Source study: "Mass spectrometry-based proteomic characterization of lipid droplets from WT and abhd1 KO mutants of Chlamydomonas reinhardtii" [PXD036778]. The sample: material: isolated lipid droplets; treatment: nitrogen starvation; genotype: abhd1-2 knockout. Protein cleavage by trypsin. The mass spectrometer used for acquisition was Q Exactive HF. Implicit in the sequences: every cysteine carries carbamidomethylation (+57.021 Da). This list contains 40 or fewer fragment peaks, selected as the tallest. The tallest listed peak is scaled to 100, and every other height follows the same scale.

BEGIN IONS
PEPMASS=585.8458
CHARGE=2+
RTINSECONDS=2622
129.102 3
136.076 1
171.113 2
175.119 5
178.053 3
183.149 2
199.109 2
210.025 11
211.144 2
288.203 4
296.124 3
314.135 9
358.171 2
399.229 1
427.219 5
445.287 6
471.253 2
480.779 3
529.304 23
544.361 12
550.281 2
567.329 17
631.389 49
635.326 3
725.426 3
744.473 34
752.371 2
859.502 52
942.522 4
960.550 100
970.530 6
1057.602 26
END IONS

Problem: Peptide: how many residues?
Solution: 11 residues in total.

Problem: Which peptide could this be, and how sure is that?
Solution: LPTDLSVAKAR (confident, 99%)

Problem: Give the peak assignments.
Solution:
| m/z | ion |
|---|---|
| 175.119 | y(1) |
| 445.287 | y(4) |
| 544.361 | y(5) |
| 631.389 | y(6) |
| 744.473 | y(7) |
| 859.502 | y(8) |
| 960.550 | y(9) |
| 480.779 | y(9)++ |
| 1057.602 | y(10) |
| 529.304 | y(10)++ |
| 211.144 | b(2) |
| 427.219 | b(4) |
| 183.149 | a(2) |
| 171.113 | internal-VA |
| 199.109 | internal-PT |
| 296.124 | internal-PTD-H2O |
| 314.135 | internal-PTD |

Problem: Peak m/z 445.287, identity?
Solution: Peak at m/z 445.287, assigned y(4): the last 4 residues (AKAR), charge 1+.